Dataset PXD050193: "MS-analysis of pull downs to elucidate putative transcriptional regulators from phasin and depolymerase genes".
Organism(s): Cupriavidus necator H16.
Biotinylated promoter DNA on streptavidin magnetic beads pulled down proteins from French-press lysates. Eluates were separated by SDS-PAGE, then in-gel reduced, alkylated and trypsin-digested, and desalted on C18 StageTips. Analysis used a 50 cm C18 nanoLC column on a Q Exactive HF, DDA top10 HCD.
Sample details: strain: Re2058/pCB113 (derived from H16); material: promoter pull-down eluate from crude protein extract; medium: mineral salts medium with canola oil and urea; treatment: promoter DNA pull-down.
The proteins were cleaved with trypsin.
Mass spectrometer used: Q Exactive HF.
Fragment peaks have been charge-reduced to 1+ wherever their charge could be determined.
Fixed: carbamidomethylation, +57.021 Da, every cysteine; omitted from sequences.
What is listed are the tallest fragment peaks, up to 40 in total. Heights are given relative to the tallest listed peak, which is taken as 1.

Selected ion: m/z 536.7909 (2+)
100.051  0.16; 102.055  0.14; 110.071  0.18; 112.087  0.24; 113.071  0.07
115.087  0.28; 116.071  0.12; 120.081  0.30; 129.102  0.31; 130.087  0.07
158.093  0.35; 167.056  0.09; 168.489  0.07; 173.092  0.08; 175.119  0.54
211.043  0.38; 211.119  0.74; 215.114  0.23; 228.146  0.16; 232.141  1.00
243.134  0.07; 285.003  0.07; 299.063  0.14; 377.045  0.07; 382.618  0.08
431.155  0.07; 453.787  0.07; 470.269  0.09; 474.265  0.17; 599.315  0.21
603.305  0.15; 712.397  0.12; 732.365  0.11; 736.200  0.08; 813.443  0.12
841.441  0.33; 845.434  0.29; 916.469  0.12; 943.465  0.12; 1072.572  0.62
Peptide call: ARLEELEGR - confident
Mods: none
Precursor mass error: -0.0 ppm
Intensity explained: 65%
Backbone bonds with an ion: 6 of 8
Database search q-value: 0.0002
Residues whose order the peaks leave open: A1-R2, L3-E4
Assigned peaks: 102.055 is immonium E; 112.087 is immonium R-NH3; 158.093 is y1-NH3+; 175.119 is y1+; 211.119 is b2-NH3+; 215.114 is y2-NH3+; 228.146 is b2+; 232.141 is y2+; 243.134 is internal LE; 470.269 is b4+; 474.265 is y4+; 599.315 is b5+; 603.305 is y5+; 712.397 is b6+; 813.443 is a7+; 841.441 is b7+; 845.434 is y7+; 1072.572 is precursor+